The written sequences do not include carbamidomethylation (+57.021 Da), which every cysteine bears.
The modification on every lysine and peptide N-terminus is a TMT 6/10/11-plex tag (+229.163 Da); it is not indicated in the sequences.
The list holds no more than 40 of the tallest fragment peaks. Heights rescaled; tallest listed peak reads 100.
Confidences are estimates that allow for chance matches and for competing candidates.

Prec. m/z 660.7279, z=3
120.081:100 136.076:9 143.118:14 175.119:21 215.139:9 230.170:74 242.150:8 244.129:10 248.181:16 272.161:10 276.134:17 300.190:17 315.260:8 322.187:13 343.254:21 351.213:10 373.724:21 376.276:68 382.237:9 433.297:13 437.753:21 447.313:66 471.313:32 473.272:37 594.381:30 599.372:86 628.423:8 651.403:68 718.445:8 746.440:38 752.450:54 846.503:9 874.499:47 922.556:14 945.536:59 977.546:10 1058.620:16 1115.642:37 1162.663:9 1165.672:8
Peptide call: LQQFQALGITGFAK, probability 0.99
Elemental formula: C87[13C]8H152N20[15N]2O23
Monoisotopic mass: 1979.1610 Da
Error: +0.5 ppm
Intensity explained: 78%
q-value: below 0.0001
Observed mass: 1979.162 Da
Stretches of unproven order: none
Marked peaks: {"120.081": "F immonium", "599.372": "b_3+", "230.170": "tag ion", "651.403": "y_4+", "376.276": "y_1+", "447.313": "y_2+", "945.536": "b_6+", "752.450": "y_5+", "874.499": "b_5+", "746.440": "b_4+", "1115.642": "b_8+", "471.313": "b_2+", "594.381": "y_3+", "343.254": "b_1+", "276.134": "internal QF", "1058.620": "b_7+", "922.556": "y_7+", "272.161": "internal GIT", "215.139": "internal IT", "846.503": "a_5+", "315.260": "a_1+", "718.445": "a_4+", "242.150": "internal ALG"}

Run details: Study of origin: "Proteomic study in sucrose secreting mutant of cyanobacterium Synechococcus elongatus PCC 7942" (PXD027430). This sample is of Synechococcus elongatus PCC 7942 = FACHB-805 origin. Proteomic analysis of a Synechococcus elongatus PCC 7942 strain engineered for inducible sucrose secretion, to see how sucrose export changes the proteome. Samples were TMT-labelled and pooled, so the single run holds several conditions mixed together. Sample details: strain: PCC 7942. Digestion of the proteins employed trypsin. Data were collected on Q Exactive HF.